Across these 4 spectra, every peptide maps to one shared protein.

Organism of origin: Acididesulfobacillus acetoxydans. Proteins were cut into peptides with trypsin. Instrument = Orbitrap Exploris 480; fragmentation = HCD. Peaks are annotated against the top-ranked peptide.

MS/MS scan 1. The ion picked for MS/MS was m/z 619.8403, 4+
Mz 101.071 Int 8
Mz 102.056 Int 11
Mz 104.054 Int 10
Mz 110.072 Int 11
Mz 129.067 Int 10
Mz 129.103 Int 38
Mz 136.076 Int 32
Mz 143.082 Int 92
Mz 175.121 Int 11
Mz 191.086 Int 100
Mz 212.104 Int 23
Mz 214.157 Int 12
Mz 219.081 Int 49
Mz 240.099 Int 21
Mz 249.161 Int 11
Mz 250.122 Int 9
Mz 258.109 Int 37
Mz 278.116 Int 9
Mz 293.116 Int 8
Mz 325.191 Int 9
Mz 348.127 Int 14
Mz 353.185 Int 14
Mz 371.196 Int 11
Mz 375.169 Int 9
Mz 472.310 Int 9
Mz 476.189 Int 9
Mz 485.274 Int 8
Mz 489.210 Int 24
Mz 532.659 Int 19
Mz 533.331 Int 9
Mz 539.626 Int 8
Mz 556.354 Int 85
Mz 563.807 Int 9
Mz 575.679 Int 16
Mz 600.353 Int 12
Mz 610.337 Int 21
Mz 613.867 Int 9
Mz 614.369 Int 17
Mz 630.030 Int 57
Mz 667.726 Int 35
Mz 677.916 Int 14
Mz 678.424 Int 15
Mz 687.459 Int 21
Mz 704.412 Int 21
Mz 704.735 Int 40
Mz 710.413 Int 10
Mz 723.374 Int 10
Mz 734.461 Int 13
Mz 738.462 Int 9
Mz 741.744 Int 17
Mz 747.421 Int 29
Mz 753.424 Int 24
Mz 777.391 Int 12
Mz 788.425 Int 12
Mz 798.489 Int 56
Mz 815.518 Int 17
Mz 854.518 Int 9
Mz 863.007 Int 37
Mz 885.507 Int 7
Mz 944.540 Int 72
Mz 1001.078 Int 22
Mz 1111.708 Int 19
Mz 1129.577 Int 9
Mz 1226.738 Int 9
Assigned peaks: y1 at 175.121, y6 at 687.459, y7 at 815.518, y8(2+) at 472.310, y10 at 1111.708, y10(2+) at 556.354, y11 at 1226.738, y11(2+) at 613.867, y12(2+) at 677.916, y13(2+) at 734.461, y15(2+) at 798.489, y15(3+) at 532.659, y16(2+) at 863.007, y16(3+) at 575.679, y17(2+) at 944.540, y17(3+) at 630.030, y18(2+) at 1001.078, y18(3+) at 667.726, y19(3+) at 710.413, y20(3+) at 753.424, b2 at 219.081, b3 at 348.127, b4 at 476.189, a2 at 191.086, internal-GA at 129.067, internal-EQ-H2O at 240.099, internal-EQ at 258.109, internal-YE at 293.116, internal-EQI-H2O at 353.185, internal-EQI at 371.196, immonium Q at 101.071, immonium E at 102.056, immonium M at 104.054, immonium Y at 136.076, y12(2+) M+1 at 678.424
Candidate sequences:
  SMEQIYEGAIKDPAKQGTKLLR: near certain, 99%

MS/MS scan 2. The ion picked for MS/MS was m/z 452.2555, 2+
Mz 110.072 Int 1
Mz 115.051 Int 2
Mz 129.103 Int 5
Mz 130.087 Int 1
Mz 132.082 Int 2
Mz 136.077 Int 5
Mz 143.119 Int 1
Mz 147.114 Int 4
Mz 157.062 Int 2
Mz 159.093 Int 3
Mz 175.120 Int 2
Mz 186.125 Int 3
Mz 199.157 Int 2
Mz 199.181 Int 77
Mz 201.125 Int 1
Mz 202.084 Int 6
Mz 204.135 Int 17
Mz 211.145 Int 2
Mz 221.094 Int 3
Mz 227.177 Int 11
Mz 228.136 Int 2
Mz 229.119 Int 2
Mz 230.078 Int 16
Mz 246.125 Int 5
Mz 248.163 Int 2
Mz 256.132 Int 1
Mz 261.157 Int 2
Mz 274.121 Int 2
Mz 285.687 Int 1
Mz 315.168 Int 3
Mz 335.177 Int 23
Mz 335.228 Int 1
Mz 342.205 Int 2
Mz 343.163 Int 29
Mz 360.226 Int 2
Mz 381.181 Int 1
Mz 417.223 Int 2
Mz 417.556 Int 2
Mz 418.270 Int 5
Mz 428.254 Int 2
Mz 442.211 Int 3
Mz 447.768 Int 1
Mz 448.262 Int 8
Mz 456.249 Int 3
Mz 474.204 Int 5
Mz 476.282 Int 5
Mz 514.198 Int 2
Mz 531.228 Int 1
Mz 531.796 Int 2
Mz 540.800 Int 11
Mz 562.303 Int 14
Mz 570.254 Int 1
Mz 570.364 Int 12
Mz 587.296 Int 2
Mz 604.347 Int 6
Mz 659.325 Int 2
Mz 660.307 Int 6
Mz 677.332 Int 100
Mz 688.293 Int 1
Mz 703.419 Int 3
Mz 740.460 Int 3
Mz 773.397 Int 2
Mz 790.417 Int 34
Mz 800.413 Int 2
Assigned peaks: y1 at 147.114, y2 at 204.135, y3 at 335.177, y4 at 448.262, y5 at 562.303, y6 at 677.332, y7 at 790.417, b2 at 227.177, b3 at 342.205, b4 at 456.249, y1-H2O at 129.103, y1-NH3 at 130.087, y2-H2O at 186.125, y6-H2O at 659.325, y6-NH3 at 660.307, y7-NH3 at 773.397, a2 at 199.181, a4 at 428.254, internal-ID-CO at 201.125, internal-DN-CO at 202.084, internal-NL at 228.136, internal-ID at 229.119, internal-DN at 230.078, internal-IDN at 343.163, internal-DNLM at 474.204
Candidate sequences:
  LIDNLMGK: near certain, 99%

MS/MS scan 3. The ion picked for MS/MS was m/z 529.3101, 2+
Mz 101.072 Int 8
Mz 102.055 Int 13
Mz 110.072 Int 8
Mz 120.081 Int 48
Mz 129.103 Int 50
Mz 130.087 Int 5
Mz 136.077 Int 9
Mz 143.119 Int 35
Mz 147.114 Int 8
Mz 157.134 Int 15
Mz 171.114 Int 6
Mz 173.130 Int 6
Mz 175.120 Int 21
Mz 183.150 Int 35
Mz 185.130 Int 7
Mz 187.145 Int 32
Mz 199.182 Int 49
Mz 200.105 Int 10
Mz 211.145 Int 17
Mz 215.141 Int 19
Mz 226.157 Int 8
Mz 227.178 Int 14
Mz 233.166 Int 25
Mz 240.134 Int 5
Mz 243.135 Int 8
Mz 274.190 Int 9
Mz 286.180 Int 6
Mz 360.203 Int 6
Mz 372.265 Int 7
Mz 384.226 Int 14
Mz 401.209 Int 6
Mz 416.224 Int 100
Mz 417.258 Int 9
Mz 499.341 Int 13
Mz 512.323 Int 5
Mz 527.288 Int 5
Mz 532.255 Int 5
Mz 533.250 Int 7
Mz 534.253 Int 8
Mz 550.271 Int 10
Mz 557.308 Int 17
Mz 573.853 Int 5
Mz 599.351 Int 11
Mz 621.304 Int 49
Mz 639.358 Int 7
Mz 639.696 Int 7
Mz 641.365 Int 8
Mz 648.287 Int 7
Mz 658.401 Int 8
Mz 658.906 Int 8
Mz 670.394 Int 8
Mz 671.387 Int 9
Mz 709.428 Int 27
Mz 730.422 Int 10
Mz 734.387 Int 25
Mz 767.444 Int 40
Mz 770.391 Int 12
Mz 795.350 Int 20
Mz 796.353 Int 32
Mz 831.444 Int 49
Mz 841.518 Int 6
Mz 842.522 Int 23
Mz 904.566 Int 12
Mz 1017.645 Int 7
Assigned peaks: y1 at 175.120, y2 at 274.190, y4 at 550.271, y5 at 621.304, y6 at 734.387, y7 at 831.444, y7(2+) at 416.224, b2 at 227.178, y4-H2O at 532.255, y4-NH3 at 533.250, y5-CH4SO at 557.308, y6-CH4SO at 670.394, y7-CH4SO at 767.444, y7-CH4SO(2+) at 384.226, a2 at 199.182, immonium E at 102.055
Candidate sequences:
  LIPLAM[+15.9949]EVR: near certain, 99%

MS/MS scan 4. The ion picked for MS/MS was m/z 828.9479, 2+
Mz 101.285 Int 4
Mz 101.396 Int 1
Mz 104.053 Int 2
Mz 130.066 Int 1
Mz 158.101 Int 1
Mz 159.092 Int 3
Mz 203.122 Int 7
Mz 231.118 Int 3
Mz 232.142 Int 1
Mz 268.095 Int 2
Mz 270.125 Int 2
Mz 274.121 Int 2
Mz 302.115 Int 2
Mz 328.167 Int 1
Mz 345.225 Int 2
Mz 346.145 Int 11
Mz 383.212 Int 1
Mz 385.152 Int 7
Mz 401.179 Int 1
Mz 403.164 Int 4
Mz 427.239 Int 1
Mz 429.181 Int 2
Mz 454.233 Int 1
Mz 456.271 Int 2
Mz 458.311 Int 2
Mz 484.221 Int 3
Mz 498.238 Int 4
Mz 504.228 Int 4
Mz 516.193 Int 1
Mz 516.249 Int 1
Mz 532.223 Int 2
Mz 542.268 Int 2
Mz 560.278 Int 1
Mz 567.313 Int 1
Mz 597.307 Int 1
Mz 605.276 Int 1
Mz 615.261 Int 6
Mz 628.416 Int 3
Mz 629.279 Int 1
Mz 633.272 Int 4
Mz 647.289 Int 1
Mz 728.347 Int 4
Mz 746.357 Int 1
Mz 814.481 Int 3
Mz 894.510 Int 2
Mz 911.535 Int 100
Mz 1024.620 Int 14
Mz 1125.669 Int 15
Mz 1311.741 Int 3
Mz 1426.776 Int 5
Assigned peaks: y2 at 232.142, y3 at 345.225, y4 at 458.311, y6 at 628.416, y8 at 814.481, y9 at 911.535, y9(2+) at 456.271, y10 at 1024.620, y11 at 1125.669, y12 at 1311.741, y13 at 1426.776, b2 at 231.118, b3 at 346.145, b4 at 532.223, b5 at 633.272, b6 at 746.357, y9-NH3 at 894.510, b5-H2O at 615.261, b6-H2O at 728.347, a2 at 203.122, a4 at 504.228, a5 at 605.276, internal-DW-CO at 274.121, internal-DW at 302.115, internal-DWT-H2O at 385.152, internal-DWT at 403.164, internal-PGEAV at 454.233, internal-DWTI at 516.249, internal-PGEAVI at 567.313, immonium M at 104.053, immonium W at 159.092
Candidate sequences:
  MVDWTIPGEAVILGR: near certain, 99%

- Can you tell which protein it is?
  CO-methylating acetyl-CoA synthase (DEACI_1304, A0A8S0WGF2).

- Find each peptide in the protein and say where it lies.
  SMEQIYEGAIKDPAKQGTKLLR (2-23), MVDWTIPGEAVILGR (145-159), LIDNLMGK (169-176), LIPLAMEVR (298-306).

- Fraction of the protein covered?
  Out of 726 residues, 54; that is 7%.